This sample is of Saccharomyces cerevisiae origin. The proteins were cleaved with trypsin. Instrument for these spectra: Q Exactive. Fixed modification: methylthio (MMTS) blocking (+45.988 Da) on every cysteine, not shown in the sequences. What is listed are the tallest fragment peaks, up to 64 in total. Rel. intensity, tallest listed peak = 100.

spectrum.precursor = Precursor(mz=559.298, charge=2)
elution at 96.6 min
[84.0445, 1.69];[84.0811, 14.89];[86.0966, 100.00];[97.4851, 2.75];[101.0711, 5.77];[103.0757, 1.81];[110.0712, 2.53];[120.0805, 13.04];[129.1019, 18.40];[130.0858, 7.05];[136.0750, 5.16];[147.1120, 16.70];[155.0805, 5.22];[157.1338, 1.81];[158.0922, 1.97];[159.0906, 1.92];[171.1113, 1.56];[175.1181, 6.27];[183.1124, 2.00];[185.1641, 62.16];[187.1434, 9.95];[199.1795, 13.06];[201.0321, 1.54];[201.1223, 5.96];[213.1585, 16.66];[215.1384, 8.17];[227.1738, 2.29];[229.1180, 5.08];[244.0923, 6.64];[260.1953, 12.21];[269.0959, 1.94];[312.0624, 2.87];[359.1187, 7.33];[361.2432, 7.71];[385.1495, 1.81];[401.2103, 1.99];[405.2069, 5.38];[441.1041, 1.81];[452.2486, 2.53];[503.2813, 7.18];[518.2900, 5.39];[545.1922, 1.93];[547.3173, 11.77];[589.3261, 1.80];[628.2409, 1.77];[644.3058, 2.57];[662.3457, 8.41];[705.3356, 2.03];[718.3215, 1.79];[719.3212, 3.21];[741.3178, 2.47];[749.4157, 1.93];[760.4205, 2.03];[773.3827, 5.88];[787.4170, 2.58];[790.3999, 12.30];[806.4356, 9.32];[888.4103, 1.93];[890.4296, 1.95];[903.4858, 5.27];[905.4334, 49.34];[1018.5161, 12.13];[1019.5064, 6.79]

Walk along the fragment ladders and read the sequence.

With m/z 559.298 and charge 2+, the precursor has a neutral mass of 1116.581 Da.

Series: y; read from: C-terminus; start: water plus a proton (19.018):
y1 147.1120: +128.0942 = K
y2 260.1953: +113.0833 = L/I
y3 361.2432: +101.0479 = T
y4 547.3173: +186.0741 = W
y5 662.3457: +115.0284 = D
y6 790.3999: +128.0542 = Q
y7 905.4334: +115.0335 = D
y8 1018.5161: +113.0827 = L/I
The last y ion falls 99.07 short of MH+, which corresponds to V

The peptide assignment is VLDQDWTLK, for which the calculated mass is 1116.582 Da. The ladders do not distinguish L from I.

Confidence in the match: 99%
Marked peaks: 84.0445 = imm. Q-NH3 | 84.0811 = imm. K-NH3 | 86.0966 = imm. L/I | 101.0711 = imm. Q | 129.1019 = y1-H2O | 130.0858 = y1-NH3 | 147.1120 = y1 | 159.0906 = imm. W | 185.1641 = a2 | 187.1434 = int. TL-CO | 201.1223 = int. LD-CO | 213.1585 = b2 | 215.1384 = int. TL | 229.1180 = int. LD | 244.0923 = int. DQ | 260.1953 = y2 | 359.1187 = int. DQD | 361.2432 = y3 | 545.1922 = int. DQDW | 547.3173 = y4 | 662.3457 = y5 | 773.3827 = y6-NH3 | 790.3999 = y6 | 888.4103 = y7-NH3 | 905.4334 = y7 | 1018.5161 = y8